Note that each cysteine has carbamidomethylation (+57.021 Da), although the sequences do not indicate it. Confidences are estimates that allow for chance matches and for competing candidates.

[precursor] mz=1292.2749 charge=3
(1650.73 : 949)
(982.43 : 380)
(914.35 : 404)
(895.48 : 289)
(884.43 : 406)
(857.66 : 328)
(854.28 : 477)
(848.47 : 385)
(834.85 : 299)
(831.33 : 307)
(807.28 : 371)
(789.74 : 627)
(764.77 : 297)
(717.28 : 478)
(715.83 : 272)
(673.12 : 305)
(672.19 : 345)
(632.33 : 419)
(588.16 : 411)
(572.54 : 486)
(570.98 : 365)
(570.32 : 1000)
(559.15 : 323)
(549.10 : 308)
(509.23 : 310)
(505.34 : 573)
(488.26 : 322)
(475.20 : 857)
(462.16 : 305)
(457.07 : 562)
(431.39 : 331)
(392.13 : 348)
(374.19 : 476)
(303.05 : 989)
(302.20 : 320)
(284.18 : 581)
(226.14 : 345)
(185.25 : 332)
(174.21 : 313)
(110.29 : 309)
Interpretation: [Acetyl]-MEATLEQHLEDTM[Oxidation]KNPSIVGVLCTDSQGLNLGCR
Est. probability: 0.90
Other contenders: none found
Elemental formula: C159H264N46O58S4; Theoretical neutral mass: 3873.8005 Da; Precursor mass error: +0.6 ppm; Intensity explained: 39%; Backbone bonds with an ion: 10 of 33; Order not shown by the fragments: A3-T4, Q7-H8, L9-E10, D11-S17, I18-N30, G32-R34
Matched peaks:
ion	m/z
y3 +GCR	392.13
y4 +L	505.34
y24+++	884.43
b1 +[Acetyl]-M	174.21
b2 +E	303.05
b4 +AT	475.20
b5 +L	588.16
b6 +E	717.28
b8 +QH	982.43
b17+++	672.19
b5-H2O	570.32
b3 or y3-H2O	374.19
immonium H	110.29

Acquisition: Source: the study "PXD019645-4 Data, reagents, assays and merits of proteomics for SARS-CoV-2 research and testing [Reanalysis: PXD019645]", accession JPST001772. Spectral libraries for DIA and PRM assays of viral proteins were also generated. Digestion was done with trypsin. Which instrument? Orbitrap Fusion Lumos. Fragment m/z values are accurate only to about 0.5.